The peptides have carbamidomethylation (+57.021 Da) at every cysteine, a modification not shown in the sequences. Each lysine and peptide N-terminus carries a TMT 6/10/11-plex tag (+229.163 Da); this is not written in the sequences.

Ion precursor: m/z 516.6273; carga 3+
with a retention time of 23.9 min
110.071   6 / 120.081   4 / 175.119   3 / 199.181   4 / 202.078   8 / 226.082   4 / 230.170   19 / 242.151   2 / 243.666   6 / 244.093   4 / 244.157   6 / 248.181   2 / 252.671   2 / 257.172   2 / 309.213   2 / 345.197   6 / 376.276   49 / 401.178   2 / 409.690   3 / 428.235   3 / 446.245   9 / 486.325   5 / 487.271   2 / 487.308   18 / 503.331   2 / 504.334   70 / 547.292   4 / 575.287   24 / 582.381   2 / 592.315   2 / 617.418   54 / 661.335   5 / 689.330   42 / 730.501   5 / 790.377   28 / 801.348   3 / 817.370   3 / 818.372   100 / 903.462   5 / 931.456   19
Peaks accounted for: 818.372 -> b(5), 504.334 -> y(2), 617.418 -> y(3), 376.276 -> y(1), 689.330 -> b(4), 790.377 -> a(5), 575.287 -> b(3), 230.170 -> intact tag, 931.456 -> b(6), 487.308 -> y(2)-NH3, 446.245 -> b(2), 345.197 -> b(1), 244.157 -> y(2)-NH3++, 661.335 -> a(4), 486.325 -> y(2)-H2O, 730.501 -> y(4), 903.462 -> a(6), 226.082 -> int. EN-H2O, 547.292 -> a(3), 244.093 -> int. EN, 801.348 -> b(5)-NH3, 428.235 -> b(2)-H2O, 252.671 -> y(2)++, 242.151 -> int. IQ, 309.213 -> y(3)++
Peptide: DTENEIIQK [0.99]
Modified residues: only the fixed ones | Precursor error: -0.5 ppm | Intensity explained: 90% | Observed mass: 1546.860 Da | Residues the ladder does not order: none

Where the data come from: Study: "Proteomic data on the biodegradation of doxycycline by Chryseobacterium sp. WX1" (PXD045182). The sample analysed here came from Chryseobacterium sp. P567. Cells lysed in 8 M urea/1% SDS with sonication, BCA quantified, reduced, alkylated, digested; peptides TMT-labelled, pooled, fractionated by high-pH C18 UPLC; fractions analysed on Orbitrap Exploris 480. The sample: strain: WX1; material: cells; time: 24 h; medium: doxycycline degradation medium. Proteins were proteolysed with trypsin. MS2 spectra: HCD, acquired on Orbitrap Exploris 480.